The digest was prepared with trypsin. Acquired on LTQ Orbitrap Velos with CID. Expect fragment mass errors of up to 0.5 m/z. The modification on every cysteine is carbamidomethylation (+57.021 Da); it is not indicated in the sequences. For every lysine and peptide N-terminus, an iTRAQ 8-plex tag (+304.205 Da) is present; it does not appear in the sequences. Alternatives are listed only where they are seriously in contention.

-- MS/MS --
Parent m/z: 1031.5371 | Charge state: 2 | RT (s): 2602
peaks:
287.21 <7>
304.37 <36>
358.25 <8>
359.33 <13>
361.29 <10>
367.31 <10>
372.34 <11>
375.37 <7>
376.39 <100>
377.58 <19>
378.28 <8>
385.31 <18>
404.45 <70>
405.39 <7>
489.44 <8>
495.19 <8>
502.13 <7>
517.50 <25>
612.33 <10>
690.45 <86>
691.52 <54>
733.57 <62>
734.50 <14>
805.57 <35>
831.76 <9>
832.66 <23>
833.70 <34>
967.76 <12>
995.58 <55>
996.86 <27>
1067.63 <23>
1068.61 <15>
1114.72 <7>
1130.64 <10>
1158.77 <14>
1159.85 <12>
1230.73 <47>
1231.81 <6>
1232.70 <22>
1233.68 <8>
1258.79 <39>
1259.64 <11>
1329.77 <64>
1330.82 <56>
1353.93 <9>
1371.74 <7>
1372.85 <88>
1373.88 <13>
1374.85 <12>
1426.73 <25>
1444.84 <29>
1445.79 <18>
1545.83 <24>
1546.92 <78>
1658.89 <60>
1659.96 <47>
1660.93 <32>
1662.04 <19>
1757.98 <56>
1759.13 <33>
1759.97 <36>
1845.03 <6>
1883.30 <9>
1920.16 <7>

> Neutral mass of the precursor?
2061.060 Da; that is (m/z − 1.00728) times 2.

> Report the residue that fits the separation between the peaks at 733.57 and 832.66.
gap=99.09; residue=valine (V); residue mass=99.07

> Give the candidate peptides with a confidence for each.
VITDVYYVDGTEVER
Chance of being right: 99%

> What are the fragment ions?
304.37 (y2), 690.45 (y6), 805.57 (y7), 1067.63 (y9), 1230.73 (y10), 1329.77 (y11), 1444.84 (y12), 1545.83 (y13), 1658.89 (y14), 404.45 (b1), 517.50 (b2), 733.57 (b4), 832.66 (b5), 995.58 (b6), 1158.77 (b7), 1372.85 (b9), 287.21 (y2-NH3), 385.31 (y3-H2O), 1426.73 (y12-H2O), 376.39 (a1), 489.44 (a2), 967.76 (a6), 405.39 (b1 M+1), 734.50 (b4 M+1), 1068.61 (y9 M+1), 1159.85 (b7 M+1), 1231.81 (y10 M+1), 1330.82 (y11 M+1), 1373.88 (b9 M+1), 1445.79 (y12 M+1)

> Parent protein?
TP53-binding protein 1 (Tp53bp1, F1M842, Rattus norvegicus), residues 1253 to 1267 (not unique: other genes encoding it, 1).

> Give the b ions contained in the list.
b1, b2, b4, b5, b6, b7 and b9.

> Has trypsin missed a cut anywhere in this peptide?
No missed sites.

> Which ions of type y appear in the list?
y2, y6, y7, y9, y10, y11, y12, y13 and y14.